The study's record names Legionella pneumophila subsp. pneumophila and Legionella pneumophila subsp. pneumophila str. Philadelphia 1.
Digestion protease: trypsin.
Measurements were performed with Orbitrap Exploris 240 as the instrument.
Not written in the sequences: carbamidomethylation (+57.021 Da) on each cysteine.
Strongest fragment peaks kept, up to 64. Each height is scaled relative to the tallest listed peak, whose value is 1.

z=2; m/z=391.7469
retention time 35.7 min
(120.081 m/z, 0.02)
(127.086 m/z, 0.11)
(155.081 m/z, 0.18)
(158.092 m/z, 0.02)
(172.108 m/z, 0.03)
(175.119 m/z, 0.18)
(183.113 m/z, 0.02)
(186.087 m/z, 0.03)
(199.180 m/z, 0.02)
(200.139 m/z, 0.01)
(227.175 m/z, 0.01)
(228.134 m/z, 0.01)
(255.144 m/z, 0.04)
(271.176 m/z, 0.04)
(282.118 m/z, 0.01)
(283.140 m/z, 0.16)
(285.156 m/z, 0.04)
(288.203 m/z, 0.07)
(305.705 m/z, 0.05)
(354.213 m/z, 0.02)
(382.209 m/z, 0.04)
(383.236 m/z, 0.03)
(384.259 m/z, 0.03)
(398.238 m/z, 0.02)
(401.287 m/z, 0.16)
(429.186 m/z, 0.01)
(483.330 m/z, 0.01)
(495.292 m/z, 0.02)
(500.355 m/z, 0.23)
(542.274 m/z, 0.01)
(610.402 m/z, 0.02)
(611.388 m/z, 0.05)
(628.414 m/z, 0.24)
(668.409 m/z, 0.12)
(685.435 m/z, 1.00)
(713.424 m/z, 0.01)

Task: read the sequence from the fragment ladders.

Converting the precursor at m/z 391.7469 (2+) to neutral mass gives 781.479 Da.

From the C-terminus, the y series, with water plus one proton (19.018) as its origin:
y1 175.119: +156.101 = R
y2 288.203: +113.084 = L/I
y3 401.287: +113.084 = L/I
y4 500.355: +99.068 = V
y5 628.414: +128.059 = Q
y6 685.435: +57.021 = G
Beyond the last y ion, up to the whole peptide (MH+): 97.05 = P

We read the b series from the N-terminus, starting from a proton (1.007):
b2 155.081: +154.074 = a gap (could be G + P, in either order)
b3 283.140: +128.059 = Q
b4 382.209: +99.069 = V
b5 495.292: +113.083 = L/I
Last b ion to MH+ minus water: 269.18 = a gap (could be L/I + R, in either order)

We match the spectrum to PGQVLIR, calculated mass 781.481 Da. Telling L from I takes more than these masses.

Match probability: 99%
Interpreted peaks: 175.119 [y1], 288.203 [y2], 401.287 [y3], 500.355 [y4], 628.414 [y5], 685.435 [y6], 155.081 [b2], 283.140 [b3], 382.209 [b4], 495.292 [b5], 158.092 [y1-NH3], 271.176 [y2-NH3], 384.259 [y3-NH3], 483.330 [y4-NH3], 611.388 [y5-NH3], 668.409 [y6-NH3], 127.086 [a2], 255.144 [a3], 354.213 [a4], 383.236 [precursor-NH3^2+], 186.087 [int(GQ)], 199.180 [int(LI-CO)], 200.139 [int(QV-CO)], 227.175 [int(LI)], 228.134 [int(QV)], 285.156 [int(GQV)], 398.238 [int(GQVL)]